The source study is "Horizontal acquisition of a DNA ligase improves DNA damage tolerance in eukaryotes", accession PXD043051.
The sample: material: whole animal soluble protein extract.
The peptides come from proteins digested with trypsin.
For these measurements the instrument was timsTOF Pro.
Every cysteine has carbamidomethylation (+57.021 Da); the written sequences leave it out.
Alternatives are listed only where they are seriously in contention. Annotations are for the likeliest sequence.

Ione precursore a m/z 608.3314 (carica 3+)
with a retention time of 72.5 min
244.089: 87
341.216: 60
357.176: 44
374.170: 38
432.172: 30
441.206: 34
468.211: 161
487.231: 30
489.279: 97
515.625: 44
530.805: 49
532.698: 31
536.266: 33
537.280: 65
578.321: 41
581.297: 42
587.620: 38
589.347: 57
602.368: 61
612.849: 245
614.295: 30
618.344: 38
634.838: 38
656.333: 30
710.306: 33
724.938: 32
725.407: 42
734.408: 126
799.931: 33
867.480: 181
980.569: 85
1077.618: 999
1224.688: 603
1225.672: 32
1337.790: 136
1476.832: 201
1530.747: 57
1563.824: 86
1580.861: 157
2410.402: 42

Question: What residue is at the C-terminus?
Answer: R = arginine.

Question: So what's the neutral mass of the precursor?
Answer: Neutral mass = 3 × (m/z − 1.00728) = 1821.972 Da.

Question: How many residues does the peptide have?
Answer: It has 15 residues.

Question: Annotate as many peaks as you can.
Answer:
| m/z | ion |
|---|---|
| 489.279 | y4 |
| 602.368 | y5 |
| 867.480 | y7 |
| 980.569 | y8 |
| 1077.618 | y9 |
| 1224.688 | y10 |
| 612.849 | y10^2 |
| 1337.790 | y11 |
| 1580.861 | y13 |
| 357.176 | b3 |
| 530.805 | y9-NH3^2 |
| 725.407 | y12-NH3^2 |
| 1563.824 | y13-NH3 |
| 468.211 | b4-H2O |
| 581.297 | b5-H2O |
| 589.347 | int. PLQHL |

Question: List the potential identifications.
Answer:
* ELNEIFPLQHLNSLR (confidence 0.99)

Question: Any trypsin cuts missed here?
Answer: It has none.

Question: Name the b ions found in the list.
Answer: b3.

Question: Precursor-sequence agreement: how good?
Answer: Expected m/z 608.3319; deviation -0.7 ppm.